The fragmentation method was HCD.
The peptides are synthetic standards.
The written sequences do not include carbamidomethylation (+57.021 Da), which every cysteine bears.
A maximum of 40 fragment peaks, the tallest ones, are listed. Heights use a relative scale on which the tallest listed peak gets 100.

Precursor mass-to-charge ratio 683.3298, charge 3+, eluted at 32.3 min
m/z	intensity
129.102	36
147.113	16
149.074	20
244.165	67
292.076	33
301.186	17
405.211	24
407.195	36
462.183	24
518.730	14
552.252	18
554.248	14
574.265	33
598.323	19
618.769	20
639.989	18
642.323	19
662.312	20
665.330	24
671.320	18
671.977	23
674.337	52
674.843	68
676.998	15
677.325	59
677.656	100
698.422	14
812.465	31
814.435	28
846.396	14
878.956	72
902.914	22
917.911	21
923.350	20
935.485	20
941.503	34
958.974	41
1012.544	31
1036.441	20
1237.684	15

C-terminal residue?
Lysine, i.e. K.

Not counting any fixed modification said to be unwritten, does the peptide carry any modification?
None.

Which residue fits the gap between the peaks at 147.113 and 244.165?
Gap of 97.052 observed, consistent with residue mass 97.053 for proline (P).

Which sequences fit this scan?
MCESSKEALAENNLNLPK
Match confidence: very strong
Other possibilities: nothing close

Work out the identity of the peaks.
m/z 129.10: y1-H2O
m/z 147.11: y1
m/z 244.17: y2
m/z 292.08: b2
m/z 462.18: b8++
m/z 518.73: b9++
m/z 554.25: b10++
m/z 618.77: b11++
m/z 677.33: prec-H2O+++
m/z 677.66: prec-NH3+++
m/z 698.42: y6
m/z 812.47: y7
m/z 814.44: y15++
m/z 878.96: y16++
m/z 902.91: b16++
m/z 923.35: b8
m/z 941.50: y8
m/z 958.97: y17++
m/z 1012.54: y9
m/z 1036.44: b9